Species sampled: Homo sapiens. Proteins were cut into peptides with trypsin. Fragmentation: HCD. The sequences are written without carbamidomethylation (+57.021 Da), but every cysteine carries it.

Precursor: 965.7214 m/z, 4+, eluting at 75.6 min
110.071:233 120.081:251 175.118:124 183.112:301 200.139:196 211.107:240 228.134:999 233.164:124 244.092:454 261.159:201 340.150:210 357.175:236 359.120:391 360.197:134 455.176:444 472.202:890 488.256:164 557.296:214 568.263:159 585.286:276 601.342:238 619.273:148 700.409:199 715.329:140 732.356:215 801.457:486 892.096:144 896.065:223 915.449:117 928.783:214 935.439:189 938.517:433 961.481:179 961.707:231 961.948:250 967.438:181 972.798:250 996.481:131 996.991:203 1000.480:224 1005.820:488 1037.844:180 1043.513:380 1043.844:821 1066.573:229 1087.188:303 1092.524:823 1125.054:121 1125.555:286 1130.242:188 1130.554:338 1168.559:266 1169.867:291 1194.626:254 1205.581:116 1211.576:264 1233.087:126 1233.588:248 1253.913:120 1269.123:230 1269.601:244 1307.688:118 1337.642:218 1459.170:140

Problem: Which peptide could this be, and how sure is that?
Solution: LNEDIFIVDQHATDEKYNFEMLQQHTVLQGQR (confidence 0.99)

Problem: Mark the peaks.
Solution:
- y1+, 175.118
- y3+, 360.197
- y4+, 488.256
- y5+, 601.342
- y6+, 700.409
- y7+, 801.457
- y8+, 938.517
- y9+, 1066.573
- y10+, 1194.626
- y16++, 996.481
- y18++, 1125.054
- y20++, 1233.087
- y24+++, 972.798
- y25+++, 1005.820
- y26+++, 1043.513
- y27+++, 1092.524
- y28+++, 1130.242
- y29+++, 1168.559
- b2+, 228.134
- b3+, 357.175
- b4+, 472.202
- b5+, 585.286
- b6+, 732.356
- b20++, 1211.576
- b27+++, 1087.188
- b2-NH3+, 211.107
- b3-NH3+, 340.150
- b4-NH3+, 455.176
- b5-NH3+, 568.263
- b6-NH3+, 715.329
- a2+, 200.139
- precursor-NH3++++, 961.481
- int IF-CO, 233.164
- int NE, 244.092
- int IF, 261.159
- int NED, 359.120
- immonium H, 110.071
- immonium F, 120.081
- y16++ iso1, 996.991
- y26+++ iso1, 1043.844
- y18++ iso1, 1125.555
- y20++ iso1, 1233.588

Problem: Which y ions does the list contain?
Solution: y1, y3, y4, y5, y6, y7, y8, y9, y10, y16, y18, y20, y24, y25, y26, y27, y28 and y29.

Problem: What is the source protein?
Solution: Mismatch repair endonuclease PMS2 (PMS2, P54278), residues 691 to 722.

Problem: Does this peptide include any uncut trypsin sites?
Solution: 1, after K16.